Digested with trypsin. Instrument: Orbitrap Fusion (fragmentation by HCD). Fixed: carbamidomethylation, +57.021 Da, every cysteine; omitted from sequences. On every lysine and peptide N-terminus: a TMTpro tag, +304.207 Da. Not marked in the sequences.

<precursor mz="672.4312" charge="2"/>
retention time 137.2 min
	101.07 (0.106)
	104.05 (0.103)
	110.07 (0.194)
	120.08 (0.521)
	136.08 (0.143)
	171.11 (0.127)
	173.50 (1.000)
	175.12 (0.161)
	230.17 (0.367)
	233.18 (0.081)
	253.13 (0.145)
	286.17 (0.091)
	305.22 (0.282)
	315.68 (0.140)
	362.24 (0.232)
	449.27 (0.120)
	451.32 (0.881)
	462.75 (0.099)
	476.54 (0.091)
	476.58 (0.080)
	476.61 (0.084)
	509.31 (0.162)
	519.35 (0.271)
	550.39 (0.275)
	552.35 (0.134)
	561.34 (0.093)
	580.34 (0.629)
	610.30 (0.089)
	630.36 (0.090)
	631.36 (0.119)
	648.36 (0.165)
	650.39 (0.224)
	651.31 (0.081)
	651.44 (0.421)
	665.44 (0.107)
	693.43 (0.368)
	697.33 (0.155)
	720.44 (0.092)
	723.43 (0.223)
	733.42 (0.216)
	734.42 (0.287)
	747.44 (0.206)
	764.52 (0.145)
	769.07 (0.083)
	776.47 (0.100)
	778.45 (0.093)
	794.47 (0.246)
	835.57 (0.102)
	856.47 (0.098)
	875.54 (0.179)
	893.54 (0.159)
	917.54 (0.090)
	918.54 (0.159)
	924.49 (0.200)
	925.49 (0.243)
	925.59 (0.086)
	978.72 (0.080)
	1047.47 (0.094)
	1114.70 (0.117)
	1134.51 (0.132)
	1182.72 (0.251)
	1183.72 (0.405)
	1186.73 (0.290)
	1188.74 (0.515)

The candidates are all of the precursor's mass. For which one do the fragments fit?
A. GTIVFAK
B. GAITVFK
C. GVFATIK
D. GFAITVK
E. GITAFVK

GFAITVK, listed as D. Ion types: b and y; matched: 3 for A, 3 for B, 4 for C, 11 for D and 5 for E.

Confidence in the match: 99%
Assigned peaks: 451.32 (y1) | 550.39 (y2) | 651.44 (y3) | 764.52 (y4) | 835.57 (y5) | 362.24 (b1) | 509.31 (b2) | 580.34 (b3) | 693.43 (b4) | 794.47 (b5) | 893.54 (b6) | 776.47 (b5-H2O) | 875.54 (b6-H2O) | 552.35 (a3) | 120.08 (imm F) | 305.22 (intact tag)
Probable co-eluting peptide: AGQSVIGLQMGTNK [z=3] - 561.34 (b3) | 648.36 (b4) | 723.43 (y4) | 747.44 (b5) | 917.54 (b7)